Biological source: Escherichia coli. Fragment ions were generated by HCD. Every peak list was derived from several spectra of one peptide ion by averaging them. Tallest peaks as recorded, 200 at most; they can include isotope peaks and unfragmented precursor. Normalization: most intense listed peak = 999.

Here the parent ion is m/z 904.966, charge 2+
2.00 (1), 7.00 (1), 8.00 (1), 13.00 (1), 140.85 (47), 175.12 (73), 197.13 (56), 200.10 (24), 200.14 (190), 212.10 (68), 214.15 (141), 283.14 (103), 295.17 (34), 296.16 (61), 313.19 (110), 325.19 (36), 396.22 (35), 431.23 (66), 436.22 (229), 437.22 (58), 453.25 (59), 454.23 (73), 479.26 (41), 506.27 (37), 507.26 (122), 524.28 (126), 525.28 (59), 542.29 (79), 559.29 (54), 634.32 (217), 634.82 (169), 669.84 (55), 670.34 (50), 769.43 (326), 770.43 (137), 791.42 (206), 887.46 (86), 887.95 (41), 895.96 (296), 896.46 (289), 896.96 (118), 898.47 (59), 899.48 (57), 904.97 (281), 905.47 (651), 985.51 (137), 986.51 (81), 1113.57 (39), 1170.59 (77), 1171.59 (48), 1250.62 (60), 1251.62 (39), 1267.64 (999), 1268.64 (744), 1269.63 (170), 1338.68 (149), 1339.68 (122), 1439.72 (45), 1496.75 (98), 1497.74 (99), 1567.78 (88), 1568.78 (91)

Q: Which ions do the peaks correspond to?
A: 175.12 (y_1), 431.23 (y_3), 559.29 (y_4), 769.43 (y_6), 898.47 (y_7), 985.51 (y_8), 1113.57 (y_9), 1170.59 (y_10), 1267.64 (y_11), 634.32 (y_11++), 1338.68 (y_12), 669.84 (y_12++), 1439.72 (y_13), 1496.75 (y_14), 1567.78 (y_15), 313.19 (b_3), 542.29 (b_6), 295.17 (b_3-H2O), 296.16 (b_3-NH3), 453.25 (b_5-H2O), 454.23 (b_5-NH3), 524.28 (b_6-H2O), 214.15 (a_2), 895.96 (precursor-H2O++), 904.97 (precursor++), 283.14 (internal-PGQ), 634.82 (y_11++ iso1), 670.34 (y_12++ iso1), 770.43 (y_6 iso1), 896.46 (precursor-H2O++ iso1), 896.96 (precursor-H2O++ iso2), 899.48 (y_7 iso1), 986.51 (y_8 iso1), 1171.59 (y_10 iso1), 1268.64 (y_11 iso1), 1269.63 (y_11 iso2), 1339.68 (y_12 iso1), 1497.74 (y_14 iso1), 1568.78 (y_15 iso1)

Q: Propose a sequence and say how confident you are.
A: QLAGTAPGQSEPLQQQR
Probability correct: 0.99

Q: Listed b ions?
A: b3 and b6.

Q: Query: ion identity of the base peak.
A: You are looking at y_11 at m/z 1267.64, which corresponds to the last 11 residues (PGQSEPLQQQR), charge 1+.